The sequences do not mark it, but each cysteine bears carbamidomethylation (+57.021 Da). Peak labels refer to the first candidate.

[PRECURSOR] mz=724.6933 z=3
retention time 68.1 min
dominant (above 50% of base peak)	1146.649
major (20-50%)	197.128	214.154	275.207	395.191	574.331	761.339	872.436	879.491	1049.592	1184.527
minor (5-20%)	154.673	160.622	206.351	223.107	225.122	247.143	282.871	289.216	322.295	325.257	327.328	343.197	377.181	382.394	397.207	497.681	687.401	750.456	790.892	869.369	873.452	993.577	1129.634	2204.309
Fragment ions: y2 275.21 | y7 879.49 | y9 1049.59 | y10 1146.65 | b3 343.20 | b2-NH3 225.12 | b7-H2O 761.34 | a2 214.15 | internal PGLE 397.21
Sequence: QLTSYGESCPGLEQYAIKK
How sure: 90%
Molecular formula: C95H150N24O32S; Share of listed intensity explained: 38%; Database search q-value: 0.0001; Precursor neutral mass: 2171.058 Da; Residues whose order the peaks leave open: Q1-T3, S4-C9, G11-L12, E13-I17

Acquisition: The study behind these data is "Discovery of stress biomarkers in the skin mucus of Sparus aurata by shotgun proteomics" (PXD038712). Sample organism: Sparus aurata. Experimental condition: material: skin mucus; treatment: hypoxia. Protease used: trypsin. Measured on Q Exactive.